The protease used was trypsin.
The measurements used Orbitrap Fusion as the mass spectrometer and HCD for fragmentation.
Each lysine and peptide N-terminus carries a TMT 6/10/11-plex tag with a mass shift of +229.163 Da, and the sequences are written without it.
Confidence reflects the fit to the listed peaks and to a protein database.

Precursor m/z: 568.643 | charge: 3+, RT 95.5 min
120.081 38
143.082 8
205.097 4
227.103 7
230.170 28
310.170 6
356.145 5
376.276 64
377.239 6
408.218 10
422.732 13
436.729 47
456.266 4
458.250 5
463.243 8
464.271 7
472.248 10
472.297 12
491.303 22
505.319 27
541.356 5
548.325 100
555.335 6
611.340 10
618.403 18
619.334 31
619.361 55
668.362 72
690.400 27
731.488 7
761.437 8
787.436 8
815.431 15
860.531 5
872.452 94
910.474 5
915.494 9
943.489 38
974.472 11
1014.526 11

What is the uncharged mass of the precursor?
M = (m/z − 1.00728) × 3 = 1702.907 Da.

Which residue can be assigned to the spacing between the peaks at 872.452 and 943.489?
Peak-to-peak difference 71.037; matches alanine (A), residue mass 71.037.

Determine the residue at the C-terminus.
Lysine, i.e. K.

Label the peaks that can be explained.
| m/z | ion |
|---|---|
| 376.276 | y1 |
| 491.303 | y2 |
| 548.325 | y3 |
| 619.361 | y4 |
| 690.400 | y5 |
| 761.437 | y6 |
| 377.239 | b1 |
| 464.271 | b2 |
| 611.340 | b3 |
| 668.362 | b4 |
| 815.431 | b5 |
| 872.452 | b6 |
| 943.489 | b7 |
| 1014.526 | b8 |
| 787.436 | a5 |
| 915.494 | a7 |
| 143.082 | internal-AA |
| 205.097 | internal-FG |
| 120.081 | imm. F |
| 230.170 | tag ion |

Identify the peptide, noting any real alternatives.
FSFGFGAAAAGDK
ID confidence: 99%
Another precursor seems to contribute: IEM[+15.9949]PEELLEK, 3+, precursor 568.99. Ions: b2 472.297, y2 505.319, y3 618.403, b3 619.334, y4 731.488, y5 860.531, b6 974.472